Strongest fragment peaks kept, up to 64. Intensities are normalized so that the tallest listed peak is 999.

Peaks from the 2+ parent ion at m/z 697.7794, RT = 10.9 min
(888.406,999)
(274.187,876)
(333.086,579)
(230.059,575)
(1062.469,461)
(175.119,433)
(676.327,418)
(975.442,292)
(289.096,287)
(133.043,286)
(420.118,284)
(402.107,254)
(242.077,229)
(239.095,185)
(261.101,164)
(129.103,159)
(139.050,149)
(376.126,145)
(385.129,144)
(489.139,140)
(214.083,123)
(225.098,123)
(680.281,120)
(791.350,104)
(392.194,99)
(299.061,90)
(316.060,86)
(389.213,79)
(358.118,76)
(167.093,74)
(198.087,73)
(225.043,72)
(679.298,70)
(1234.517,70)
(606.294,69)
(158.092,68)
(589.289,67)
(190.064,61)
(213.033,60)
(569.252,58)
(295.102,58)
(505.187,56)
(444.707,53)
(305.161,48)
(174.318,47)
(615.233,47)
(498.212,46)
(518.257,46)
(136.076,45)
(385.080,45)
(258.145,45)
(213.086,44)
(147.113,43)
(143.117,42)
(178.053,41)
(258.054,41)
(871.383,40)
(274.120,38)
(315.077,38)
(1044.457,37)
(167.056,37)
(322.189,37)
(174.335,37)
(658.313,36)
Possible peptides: {"C[Carbamidomethyl]D[Carbamidomethyl]SSPDSAEDVR": "85%"}
Elemental formula: C52H83N17O26S | Calculated mass: 1393.5416 Da | Mass error: +1.9 ppm | Share of listed intensity explained: 59% | Bond coverage: 11 of 11 | Protein's organism: Bos taurus | Residues the ladder does not order: none
Fragment assignments: 133.043 a1, 158.092 y1-NH3, 175.119 y1, 213.086 int. PD, 274.187 y2, 315.077 b2-H2O, 333.086 b2, 389.213 y3, 402.107 b3-H2O, 420.118 b3, 444.707 y8++, 489.139 b4-H2O, 518.257 y4, 589.289 y5, 658.313 y6-H2O, 676.327 y6, 791.350 y7, 871.383 y8-NH3, 888.406 y8, 975.442 y9, 1044.457 y10-H2O, 1062.469 y10, 1234.517 y11

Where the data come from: Source species: Megalocytivirus sp. Sample details: strain: FD201807; material: supernatant of virus-infected cells; genome: OQ475017. The proteins underwent trypsin digestion. MS2 spectra: HCD, acquired on Q Exactive HF.